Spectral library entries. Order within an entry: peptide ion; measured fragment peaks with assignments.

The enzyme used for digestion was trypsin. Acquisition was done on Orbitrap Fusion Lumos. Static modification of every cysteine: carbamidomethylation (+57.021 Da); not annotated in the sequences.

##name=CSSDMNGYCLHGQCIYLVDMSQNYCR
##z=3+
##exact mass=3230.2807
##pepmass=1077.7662
|n|m/e|int|assignment|
|:---|:---|:---|:---|
|1|104.052|4|Imm-M|
|2|110.071|12|Imm-H|
|3|111.055|3||
|4|116.016|3||
|5|129.066|7||
|6|133.043|23|a1|
|7|136.076|14|Imm-Y|
|8|139.049|3||
|9|157.061|14||
|10|158.092|2|y1-NH3|
|11|161.038|4||
|12|175.053|7||
|13|175.119|11|y1|
|14|195.088|3|int HG|
|15|202.063|2||
|16|203.047|4||
|17|216.097|3|int SQ|
|18|219.080|3|int MS|
|19|220.075|24|a2|
|20|226.081|2||
|21|230.059|7|b2-H2O|
|22|246.126|7|int CL-CO|
|23|248.069|20|b2|
|24|249.159|7|int IY-CO|
|25|272.087|3|int SSD-H2O|
|26|274.121|6|int CL|
|27|277.154|6|int IY|
|28|290.099|4|int SSD|
|29|316.095|2||
|30|317.091|11|b3-H2O|
|31|318.125|7|y2-NH3|
|32|323.145|4|int HGQ|
|33|324.100|2|int YC|
|34|328.187|4|int LVD|
|35|335.100|10|b3|
|36|335.146|8|y2|
|37|346.118|2|int GQC|
|38|381.121|5|int GYC|
|39|406.161|3||
|40|411.179|7|int CLH|
|41|415.091|3||
|42|432.118|9|b4-H2O|
|43|433.108|6||
|44|437.183|3|int YCL|
|45|450.128|26|b4|
|46|455.180|7||
|47|481.184|3|y3-NH3|
|48|483.179|5|int HGQC|
|49|488.146|6||
|50|498.212|10|y3|
|51|505.175|10||
|52|505.253|2||
|53|568.263|6||
|54|595.230|4|y4-NH3|
|55|596.257|15||
|56|603.268|3||
|57|612.259|14|y4|
|58|631.264|3||
|59|719.371|3||
|60|723.288|5|y5-NH3|
|61|728.290|3||
|62|735.209|4|b7-NH3|
|63|740.320|12|y5|
|64|742.312|3||
|65|756.289|8||
|66|759.316|2||
|67|760.327|3||
|68|816.346|7||
|69|827.346|33|y6|
|70|829.343|10||
|71|872.405|3||
|72|886.365|3||
|73|930.384|6||
|74|941.372|6||
|75|958.383|90|y7|
|76|977.392|2||
|77|1000.410|2||
|78|1032.427|4||
|79|1056.389|6|y8-NH3|
|80|1058.380|2||
|81|1061.449|3||
|82|1062.438|6||
|83|1073.410|100|y8|
|84|1079.501|11||
|85|1090.433|4||
|86|1155.453|2|y9-NH3|
|87|1160.486|2||
|88|1172.477|79|y9|
|89|1270.548|2||
|90|1285.564|50|y10|
|91|1449.631|53||
|92|1452.617|3||
|93|1485.587|2||
|94|1562.727|3||
|95|1563.562|3||
|96|1563.708|4||
|97|1722.721|8||
|98|1907.828|9||
|99|1909.820|4||
|100|2043.872|8|y16|
Match confidence: very strong, 99%

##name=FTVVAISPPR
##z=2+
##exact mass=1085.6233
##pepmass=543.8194
|n|m/e|int|assignment|
|:---|:---|:---|:---|
|1|101.071|5||
|2|104.053|14||
|3|110.071|11||
|4|120.081|100|Imm-F|
|5|129.102|52||
|6|129.113|3|Imm-R|
|7|147.113|9||
|8|171.149|5||
|9|175.118|3|y1|
|10|176.107|4||
|11|187.071|6||
|12|197.164|3||
|13|199.144|5||
|14|201.123|7||
|15|212.102|3||
|16|221.127|8|a2|
|17|226.154|11||
|18|231.113|19|b2-H2O|
|19|233.164|7||
|20|242.150|11||
|21|242.185|12||
|22|244.165|62||
|23|247.073|3||
|24|249.123|9|b2|
|25|261.158|6||
|26|285.161|5||
|27|301.186|9||
|28|318.109|4||
|29|327.203|3||
|30|330.135|3||
|31|330.180|29|b3-H2O|
|32|343.160|5||
|33|345.213|31||
|34|348.190|6|b3|
|35|369.223|16|y3|
|36|412.218|4||
|37|428.247|10||
|38|437.247|6||
|39|438.231|19||
|40|446.208|5||
|41|447.260|3|b4|
|42|455.261|15||
|43|456.252|52|y4|
|44|473.271|43||
|45|474.200|9||
|46|494.234|3||
|47|500.285|4|b5-H2O|
|48|523.260|3||
|49|559.289|18||
|50|568.342|6||
|51|569.339|36|y5|
|52|586.354|73||
|53|614.331|8||
|54|620.796|8||
|55|621.288|5||
|56|638.291|6||
|57|640.378|65|y6|
|58|641.798|5||
|59|642.285|3||
|60|684.881|5||
|61|690.330|4||
|62|697.850|6||
|63|733.424|26||
|64|733.884|5||
|65|739.448|50|y7|
|66|743.396|5||
|67|785.369|3||
|68|785.877|4||
|69|794.381|17||
|70|794.898|7||
|71|805.352|9||
|72|838.514|23|y8|
|73|898.438|4||
|74|933.552|3||
|75|939.545|5||
|76|990.557|15||
|77|999.400|3||
|78|1046.493|7||
|79|1068.418|7||
|80|1086.432|9||
|81|1088.423|3||
|82|1127.611|6||
|83|1127.630|11||
|84|1181.491|4||
|85|1182.510|4||
|86|1183.500|4||
|87|1183.554|11||
|88|1199.511|5||
|89|1214.528|6||
|90|1237.660|9||
|91|1291.580|4||
|92|1299.614|11||
|93|1309.599|57||
|94|1327.610|65||
|95|1412.703|33||
|96|1422.686|40||
|97|1440.695|49||
|98|1483.792|28||
|99|1559.769|21||
|100|1614.825|13||
Match confidence: very strong, 99%